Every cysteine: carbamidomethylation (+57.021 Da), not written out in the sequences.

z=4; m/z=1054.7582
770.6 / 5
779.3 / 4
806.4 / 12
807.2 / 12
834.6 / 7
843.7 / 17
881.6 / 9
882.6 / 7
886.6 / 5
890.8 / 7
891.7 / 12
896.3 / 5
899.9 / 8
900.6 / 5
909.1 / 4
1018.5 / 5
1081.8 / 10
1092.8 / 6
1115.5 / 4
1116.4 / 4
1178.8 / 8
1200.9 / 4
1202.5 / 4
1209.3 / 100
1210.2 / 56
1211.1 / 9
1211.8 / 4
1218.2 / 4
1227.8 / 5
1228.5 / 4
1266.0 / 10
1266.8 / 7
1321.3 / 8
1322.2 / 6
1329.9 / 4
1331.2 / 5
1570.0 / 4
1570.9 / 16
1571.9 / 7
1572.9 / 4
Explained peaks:
881.6	y15++
1081.8	y19++
1209.3	y22++
806.4	y22+++
1266.0	y23++
1329.9	y24++
1115.5	b10
843.7	b16++
899.9	b17++
1227.8	b24++
Possible sequences:
#1 TPFVTHPGYDTGNGIQLPGTSGQQPSVGQQMIFEEHGFR as its M+1 isotope (long shot)
#2 TPFVTHPGYDTGN(deam)GIQLPGTSGQQPSVGQQMIFEEHGFR (long shot)

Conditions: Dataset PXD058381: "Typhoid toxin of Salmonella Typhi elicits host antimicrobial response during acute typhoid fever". Sample from Homo sapiens. Conditions of this sample: material: blood plasma, immunodepleted of 14 abundant proteins. Proteins were subjected to digestion with trypsin. Acquisition: CID on LTQ Orbitrap Elite. Low-resolution MS/MS; allow 0.5 m/z on fragment masses.